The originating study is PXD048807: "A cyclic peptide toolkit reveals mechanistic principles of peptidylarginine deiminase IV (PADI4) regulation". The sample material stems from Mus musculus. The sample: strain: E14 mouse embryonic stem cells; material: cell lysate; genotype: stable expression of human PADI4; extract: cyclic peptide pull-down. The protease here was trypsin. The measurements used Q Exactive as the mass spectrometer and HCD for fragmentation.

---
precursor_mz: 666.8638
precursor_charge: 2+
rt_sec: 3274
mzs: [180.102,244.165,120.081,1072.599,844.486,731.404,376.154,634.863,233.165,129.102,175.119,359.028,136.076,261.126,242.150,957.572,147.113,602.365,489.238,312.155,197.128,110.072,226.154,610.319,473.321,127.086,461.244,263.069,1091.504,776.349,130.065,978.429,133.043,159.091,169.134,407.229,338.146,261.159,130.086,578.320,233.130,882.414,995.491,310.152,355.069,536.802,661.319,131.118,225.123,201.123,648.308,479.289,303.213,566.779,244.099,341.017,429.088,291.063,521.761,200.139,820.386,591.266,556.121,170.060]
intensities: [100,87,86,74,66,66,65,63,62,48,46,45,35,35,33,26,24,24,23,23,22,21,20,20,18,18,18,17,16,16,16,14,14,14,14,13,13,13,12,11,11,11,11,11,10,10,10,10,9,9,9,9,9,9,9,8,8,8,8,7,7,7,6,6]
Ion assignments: 1072.599 (y9), 844.486 (y7), 731.404 (y6), 376.154 (b3), 634.863 (precursor-CH4SO^2), 175.119 (y1), 261.126 (b2), 957.572 (y8), 602.365 (y5), 489.238 (b4), 312.155 (b3-CH4SO), 197.128 (b2-CH4SO), 610.319 (y10^2), 473.321 (y4), 461.244 (a4), 578.320 (y10-CH4SO^2), 233.130 (a2), 536.802 (y9^2), 479.289 (y8^2), 303.213 (y2)
Likeliest peptide: LM[+15.9949]DLLEEGLKR
Probability: 99%
Other contenders: none found
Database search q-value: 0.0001 | Protein match: Arginine--tRNA ligase, cytoplasmic (Rars1, Q9D0I9) | Residues: 462-472 | Measured neutral mass: 1331.713 Da | Residues the ladder does not order: G8-L9